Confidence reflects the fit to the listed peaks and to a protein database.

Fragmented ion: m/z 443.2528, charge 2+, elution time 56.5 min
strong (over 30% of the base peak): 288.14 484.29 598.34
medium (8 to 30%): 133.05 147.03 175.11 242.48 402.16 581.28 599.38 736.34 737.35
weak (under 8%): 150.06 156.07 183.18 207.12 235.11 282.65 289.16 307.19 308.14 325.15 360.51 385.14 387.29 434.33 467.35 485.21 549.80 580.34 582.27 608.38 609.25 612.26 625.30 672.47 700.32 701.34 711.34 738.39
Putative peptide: [Carbamyl]-MLNPIVR, probability 0.70
Measured neutral mass: 884.491 Da
Annotated peaks: 387.29 y3+, 484.29 y4+, 242.48 y4++, 598.34 y5+, 288.14 b2+, 402.16 b3+, 612.26 b5+, 467.35 y4-NH3+, 580.34 y5-H2O+, 581.28 y5-NH3+, 385.14 b3-NH3+, 147.03 a1+, 175.11 y1+ or b1+, 434.33 precursor-H2O++, 485.21 y4+ M+1, 582.27 y5-NH3+ M+1, 599.38 y5+ M+1

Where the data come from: Proteins were cut into peptides with trypsin. The fragmentation method was HCD, and the measurements were made on Orbitrap Fusion. Fragment masses are of low resolution, good to about 0.5 m/z.